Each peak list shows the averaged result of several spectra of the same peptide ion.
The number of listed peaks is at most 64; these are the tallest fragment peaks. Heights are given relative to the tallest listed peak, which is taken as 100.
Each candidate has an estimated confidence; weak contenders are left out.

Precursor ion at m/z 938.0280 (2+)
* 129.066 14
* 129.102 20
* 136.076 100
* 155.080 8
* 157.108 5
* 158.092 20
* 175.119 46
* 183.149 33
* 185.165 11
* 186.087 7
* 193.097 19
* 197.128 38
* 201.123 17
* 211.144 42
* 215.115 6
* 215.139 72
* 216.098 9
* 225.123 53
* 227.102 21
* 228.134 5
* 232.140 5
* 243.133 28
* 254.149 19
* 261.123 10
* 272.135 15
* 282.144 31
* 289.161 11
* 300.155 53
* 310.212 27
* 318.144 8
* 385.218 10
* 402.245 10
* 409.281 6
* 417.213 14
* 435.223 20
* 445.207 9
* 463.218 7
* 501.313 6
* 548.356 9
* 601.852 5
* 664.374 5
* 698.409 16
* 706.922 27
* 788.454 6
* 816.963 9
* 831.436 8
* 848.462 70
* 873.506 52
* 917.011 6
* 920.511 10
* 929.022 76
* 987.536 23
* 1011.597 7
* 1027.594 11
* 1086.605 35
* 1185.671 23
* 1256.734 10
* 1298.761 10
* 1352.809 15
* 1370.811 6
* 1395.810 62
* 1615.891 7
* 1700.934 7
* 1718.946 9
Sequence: EIGYPLVVRPSYVLGGR
Estimated probability: 99%
Modified residues: none; Theoretical neutral mass: 1874.0414 Da; Intensity explained: 80%; From protein: Carbamoyl phosphate synthase large chain (carB, P00968); Residues: 707-723
Peak identities:
mz,ion
175.12,y1
232.14,y2
289.16,y3
402.25,y4
501.31,y5
664.37,y6
848.46,y8
601.85,y11 2+
706.92,y13 2+
788.45,y14 2+
816.96,y15 2+
873.51,y16 2+
243.13,b2
300.16,b3
463.22,b4
1027.59,b9
1700.93,b16
157.11,y1-H2O
158.09,y1-NH3
215.12,y2-NH3
272.14,y3-NH3
385.22,y4-NH3
831.44,y8-NH3
987.54,y9-NH3
1086.61,y10-NH3
1185.67,y11-NH3
1298.76,y12-NH3
1395.81,y13-NH3
698.41,y13-NH3 2+
1615.89,y15-NH3
225.12,b2-H2O
282.14,b3-H2O
445.21,b4-H2O
215.14,a2
435.22,a4
929.02,precursor-H2O 2+
183.15,PL-CO internal
211.14,PL internal
228.13,LGG internal
261.12,YP internal
310.21,PLV internal
318.14,GYP internal
409.28,PLVV internal
136.08,immonium Y

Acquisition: The sample derives from Escherichia coli. Fragmentation mode: HCD.